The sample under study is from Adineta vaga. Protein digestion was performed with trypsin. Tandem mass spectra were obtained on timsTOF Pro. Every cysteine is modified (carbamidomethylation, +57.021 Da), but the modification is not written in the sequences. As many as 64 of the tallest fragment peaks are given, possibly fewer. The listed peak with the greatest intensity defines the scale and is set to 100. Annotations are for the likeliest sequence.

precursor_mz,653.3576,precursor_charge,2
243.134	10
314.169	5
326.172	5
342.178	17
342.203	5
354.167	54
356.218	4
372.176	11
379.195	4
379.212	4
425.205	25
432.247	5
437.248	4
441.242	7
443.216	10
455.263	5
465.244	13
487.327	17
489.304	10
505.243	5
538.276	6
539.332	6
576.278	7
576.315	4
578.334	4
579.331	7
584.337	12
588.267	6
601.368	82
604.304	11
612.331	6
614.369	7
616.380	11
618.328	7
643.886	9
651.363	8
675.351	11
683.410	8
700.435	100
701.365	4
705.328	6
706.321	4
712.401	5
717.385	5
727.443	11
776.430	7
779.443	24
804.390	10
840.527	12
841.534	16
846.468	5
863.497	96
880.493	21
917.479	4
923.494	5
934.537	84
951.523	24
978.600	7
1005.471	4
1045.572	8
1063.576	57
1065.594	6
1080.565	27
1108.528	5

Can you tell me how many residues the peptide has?
Residues: 11.

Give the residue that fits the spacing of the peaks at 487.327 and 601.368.
That is a gap of 114.041, so it matches asparagine (N) (residue mass 114.043).

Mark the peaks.
487.327 → y(4)
601.368 → y(5)
700.435 → y(6)
863.497 → y(7)
432.247 → y(7)++
934.537 → y(8)
1063.576 → y(9)
243.134 → b(2)
372.176 → b(3)
443.216 → b(4)
584.337 → y(5)-NH3
683.410 → y(6)-NH3
342.203 → y(6)-NH3++
846.468 → y(7)-NH3
1045.572 → y(9)-H2O
354.167 → b(3)-H2O
425.205 → b(4)-H2O
588.267 → b(5)-H2O
314.169 → int(LEA)
342.178 → int(VNQ)
455.263 → int(NQVI)
505.243 → int(YVNQ)

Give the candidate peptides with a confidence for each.
ELEAYVNQVIK (confidence 0.99)